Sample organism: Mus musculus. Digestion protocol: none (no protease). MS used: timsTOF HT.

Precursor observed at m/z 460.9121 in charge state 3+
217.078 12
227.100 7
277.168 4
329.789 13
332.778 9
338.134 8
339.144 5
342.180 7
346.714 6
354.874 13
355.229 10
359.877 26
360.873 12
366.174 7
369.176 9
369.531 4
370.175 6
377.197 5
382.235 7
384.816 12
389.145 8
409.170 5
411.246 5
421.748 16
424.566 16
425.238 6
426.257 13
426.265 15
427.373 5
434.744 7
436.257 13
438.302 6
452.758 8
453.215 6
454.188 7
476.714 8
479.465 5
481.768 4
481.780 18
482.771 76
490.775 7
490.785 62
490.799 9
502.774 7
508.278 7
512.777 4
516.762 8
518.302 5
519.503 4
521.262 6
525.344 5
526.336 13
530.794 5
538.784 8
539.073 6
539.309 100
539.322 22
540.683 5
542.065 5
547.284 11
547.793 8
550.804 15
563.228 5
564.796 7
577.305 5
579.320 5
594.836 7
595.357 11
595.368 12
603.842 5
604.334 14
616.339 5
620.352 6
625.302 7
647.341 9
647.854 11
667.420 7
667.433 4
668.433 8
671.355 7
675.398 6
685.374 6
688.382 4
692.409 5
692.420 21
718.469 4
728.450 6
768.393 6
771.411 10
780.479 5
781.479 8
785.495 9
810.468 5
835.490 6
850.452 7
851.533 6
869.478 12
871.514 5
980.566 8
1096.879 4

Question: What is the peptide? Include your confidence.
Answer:
#1 SSEPEAAPAPRRL, probability 99%

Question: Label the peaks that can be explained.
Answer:
355.23 y6++
780.48 y7
851.53 y8
426.27 y8++
980.57 y9
490.79 y9++
539.31 y10++
359.88 y10+++
603.84 y11++
647.34 y12++
595.37 y5-NH3
692.42 y6-NH3
346.71 y6-NH3++
382.24 y7-NH3++
481.78 y9-H2O++
530.79 y10-NH3++
594.84 y11-H2O++
369.18 PEAA internal